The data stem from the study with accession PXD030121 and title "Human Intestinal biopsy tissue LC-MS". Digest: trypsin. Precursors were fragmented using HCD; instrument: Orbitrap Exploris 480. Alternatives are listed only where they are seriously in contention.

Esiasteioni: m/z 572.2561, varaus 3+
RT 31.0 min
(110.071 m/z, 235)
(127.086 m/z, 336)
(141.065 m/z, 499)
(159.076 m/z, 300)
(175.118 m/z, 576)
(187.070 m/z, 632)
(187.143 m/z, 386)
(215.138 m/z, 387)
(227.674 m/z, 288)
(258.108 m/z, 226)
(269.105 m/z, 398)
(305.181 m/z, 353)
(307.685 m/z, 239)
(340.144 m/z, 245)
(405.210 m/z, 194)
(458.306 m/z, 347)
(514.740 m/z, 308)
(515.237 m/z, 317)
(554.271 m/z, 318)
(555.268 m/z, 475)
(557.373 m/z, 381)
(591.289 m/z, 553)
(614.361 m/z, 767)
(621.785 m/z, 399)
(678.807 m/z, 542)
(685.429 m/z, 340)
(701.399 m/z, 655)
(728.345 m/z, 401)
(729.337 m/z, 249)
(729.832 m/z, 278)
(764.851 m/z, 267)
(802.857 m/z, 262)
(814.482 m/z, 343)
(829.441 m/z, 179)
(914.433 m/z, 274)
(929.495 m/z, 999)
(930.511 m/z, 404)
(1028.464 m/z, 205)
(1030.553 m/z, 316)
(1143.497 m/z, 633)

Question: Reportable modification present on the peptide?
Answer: Yep: deamidation on N7.

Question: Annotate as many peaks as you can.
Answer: 175.118 y1, 405.210 y3, 591.289 y4, 728.345 y5, 914.433 y6, 1028.464 y7, 514.740 y7++, 1143.497 y8, 621.785 y9++, 678.807 y10++, 729.337 y11++, 764.851 y12++, 187.070 b2, 258.108 b3, 159.076 a2, 110.071 Imm-H, 515.237 y7++ isotope, 729.832 y11++ isotope

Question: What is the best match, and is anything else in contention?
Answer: ADATNVN[+0.9840]NWHWTER
Assignment confidence: 95%
Alternatives: n/a

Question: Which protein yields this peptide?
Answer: Activator of 90 kDa heat shock protein ATPase homolog 1 (AHSA1, O95433), residues 17 to 30.

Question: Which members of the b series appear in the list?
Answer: b2 and b3.

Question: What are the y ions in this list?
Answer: y1, y3, y4, y5, y6, y7, y8, y9, y10, y11 and y12.

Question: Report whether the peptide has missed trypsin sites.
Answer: No, none.